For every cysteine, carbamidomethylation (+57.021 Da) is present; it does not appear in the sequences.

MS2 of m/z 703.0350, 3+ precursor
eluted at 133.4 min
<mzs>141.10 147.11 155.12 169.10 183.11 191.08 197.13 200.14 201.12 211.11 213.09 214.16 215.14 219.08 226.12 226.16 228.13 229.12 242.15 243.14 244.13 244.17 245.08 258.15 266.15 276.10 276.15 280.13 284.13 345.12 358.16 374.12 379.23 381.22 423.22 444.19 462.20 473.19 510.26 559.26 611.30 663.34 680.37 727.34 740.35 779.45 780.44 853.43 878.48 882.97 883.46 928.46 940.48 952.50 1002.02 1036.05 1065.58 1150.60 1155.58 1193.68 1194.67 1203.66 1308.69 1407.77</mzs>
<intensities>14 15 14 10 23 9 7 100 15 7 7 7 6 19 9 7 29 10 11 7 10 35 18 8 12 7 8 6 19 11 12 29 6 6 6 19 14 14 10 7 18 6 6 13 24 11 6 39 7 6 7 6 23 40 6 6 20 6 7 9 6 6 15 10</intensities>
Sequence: NLDEEVVDKIVLETSFEK (0.99)
Chemical formula: C93H151N21O34; Theoretical neutral mass: 2106.0732 Da; Matched intensity: 58%; Bonds covered: 14 of 17; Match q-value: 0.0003
Ion assignments: a2 200.14, y8 952.50, y7 853.43, b2 228.13, int DEE 374.12, y6 740.35, y16(2+) 940.48, y9 1065.58, int DE 245.08, y5 611.30, y11 1308.69, y1 147.11, int LD-CO 201.12, int DEEV 473.19, int LDE 358.16, y4 510.26, int LD 229.12, y12 1407.77, y10 1193.68, y2 276.15, y2-H2O 258.15, b2-NH3 211.11, y15(2+)+i 883.46, int LE 243.14, b10 1155.58, y3 423.22, int LE-CO 215.14, y15(2+) 882.97

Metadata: The sample comes from Rattus norvegicus. The sample: strain: Sprague-Dawley; material: liver; treatment: none (standard diet alone); dose: 0 mg/kg body weight; medium: standard diet; time: 12 weeks. The sample was digested using trypsin. Mass spectrometer Q Exactive, fragmentation HCD.